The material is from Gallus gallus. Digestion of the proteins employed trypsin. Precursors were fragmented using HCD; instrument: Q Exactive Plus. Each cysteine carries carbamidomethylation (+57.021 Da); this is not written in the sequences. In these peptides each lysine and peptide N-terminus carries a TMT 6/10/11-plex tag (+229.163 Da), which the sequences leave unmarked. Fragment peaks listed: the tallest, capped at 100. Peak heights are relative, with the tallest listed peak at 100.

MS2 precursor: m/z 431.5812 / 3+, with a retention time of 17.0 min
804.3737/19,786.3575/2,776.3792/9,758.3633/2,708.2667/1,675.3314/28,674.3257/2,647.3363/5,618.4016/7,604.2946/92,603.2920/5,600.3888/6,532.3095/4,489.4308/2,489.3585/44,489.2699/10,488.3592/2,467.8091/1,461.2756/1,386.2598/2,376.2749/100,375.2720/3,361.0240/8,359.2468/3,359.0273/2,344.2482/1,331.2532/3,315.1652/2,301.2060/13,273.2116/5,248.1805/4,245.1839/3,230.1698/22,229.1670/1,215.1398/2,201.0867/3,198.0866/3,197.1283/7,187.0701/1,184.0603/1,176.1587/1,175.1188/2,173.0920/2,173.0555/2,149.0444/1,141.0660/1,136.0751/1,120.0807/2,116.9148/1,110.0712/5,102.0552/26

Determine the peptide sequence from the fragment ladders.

The precursor at m/z 431.5812 with charge 3+ has a neutral mass of 1291.722 Da.

y ladder, read from the C-terminal end, beginning with water plus a proton (19.018):
y1 376.2749: +357.2571 = K(+229.16)
y2 489.3585: +113.0836 = L/I
y3 618.4016: +129.0431 = E
Gap between the last y ion and the whole peptide (MH+): 674.33 = a gap (residues unknown)

Start at 1.007 (a proton) and follow the b series from the N-terminus:
b1 301.2060: +300.1987 = A with the terminal +229.16
b3 489.2699: +188.0639 = a gap, perhaps G + M, or S + T
b4 604.2946: +115.0247 = D
b5 675.3314: +71.0368 = A
b6 804.3737: +129.0423 = E
Last b ion to MH+ minus water: 470.34 = a gap, perhaps K(+229.16) + L/I

What the steps support is A[188.0639 Da]DAELK; they leave the rest open. Each L may be isoleucine.

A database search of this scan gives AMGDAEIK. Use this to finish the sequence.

MG weighs 188.062, for the gap of 188.0639.
Whole peptide: calculated 1291.721 Da, measured 1291.722.

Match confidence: confident, 99%
Assigned peaks: 376.27 y1+; 489.36 y2+; 245.18 y2++; 618.40 y3+; 301.21 b1+; 489.27 b3+; 604.29 b4+; 675.33 b5+; 804.37 b6+; 359.25 y1-NH3+; 600.39 y3-H2O+; 786.36 b6-H2O+; 273.21 a1+; 461.28 a3+; 647.34 a5+; 776.38 a6+; 173.06 int(GD); 173.09 int(AE-CO); 187.07 int(DA); 201.09 int(AE); 102.06 E immonium; 230.17 whole tag